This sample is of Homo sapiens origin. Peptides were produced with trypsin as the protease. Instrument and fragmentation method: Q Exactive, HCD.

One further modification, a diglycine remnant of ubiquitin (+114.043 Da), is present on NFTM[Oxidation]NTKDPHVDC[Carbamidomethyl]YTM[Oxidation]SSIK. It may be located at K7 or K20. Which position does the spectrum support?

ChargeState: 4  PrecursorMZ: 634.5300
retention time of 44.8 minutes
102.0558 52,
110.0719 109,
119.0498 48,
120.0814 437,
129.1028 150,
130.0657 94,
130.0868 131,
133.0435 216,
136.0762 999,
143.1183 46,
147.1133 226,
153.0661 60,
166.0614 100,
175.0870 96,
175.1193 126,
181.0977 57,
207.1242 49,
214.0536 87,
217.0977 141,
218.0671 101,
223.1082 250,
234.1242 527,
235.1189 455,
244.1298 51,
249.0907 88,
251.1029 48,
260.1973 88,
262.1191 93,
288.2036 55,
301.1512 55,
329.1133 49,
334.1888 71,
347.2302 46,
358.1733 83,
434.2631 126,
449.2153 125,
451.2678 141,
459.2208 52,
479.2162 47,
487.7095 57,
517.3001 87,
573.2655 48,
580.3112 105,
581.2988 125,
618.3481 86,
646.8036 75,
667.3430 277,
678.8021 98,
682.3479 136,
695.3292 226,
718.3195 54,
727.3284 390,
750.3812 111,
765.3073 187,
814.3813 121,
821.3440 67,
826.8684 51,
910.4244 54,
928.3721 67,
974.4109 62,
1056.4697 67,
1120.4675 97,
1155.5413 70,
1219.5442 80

The site is K7: NFTM[Oxidation]NTK[GG]DPHVDC[Carbamidomethyl]YTM[Oxidation]SSIK. K7, not K20, is consistent with y1 at 147.1133, y6 at 682.3479 and y12^2 at 727.3284.

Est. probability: 0.99
Peak labels:
136.0762 → imm Y
234.1242 → a2
235.1189 → PH internal
120.0814 → imm F
727.3284 → y12^2
695.3292 → y12-CH4SO^2
147.1133 → y1
133.0435 → imm C(cam)
129.1028 → y1-H2O
682.3479 → y6
130.0868 → y1-NH3
434.2631 → y4
581.2988 → y5
449.2153 → DPHV internal
110.0719 → imm H
678.8021 → y11^2
1120.4675 → y9
262.1191 → b2
249.0907 → TM[Oxidation] internal
260.1973 → y2
517.3001 → y5-CH4SO
618.3481 → y6-CH4SO
358.1733 → K[GG]D internal
1219.5442 → y10
646.8036 → y11-CH4SO^2
334.1888 → PHV internal
1155.5413 → y10-CH4SO
1056.4697 → y9-CH4SO
718.3195 → y12-H2O^2
459.2208 → TK[GG]D internal
207.1242 → PH-CO internal
573.2655 → NTK[GG]D internal
347.2302 → y3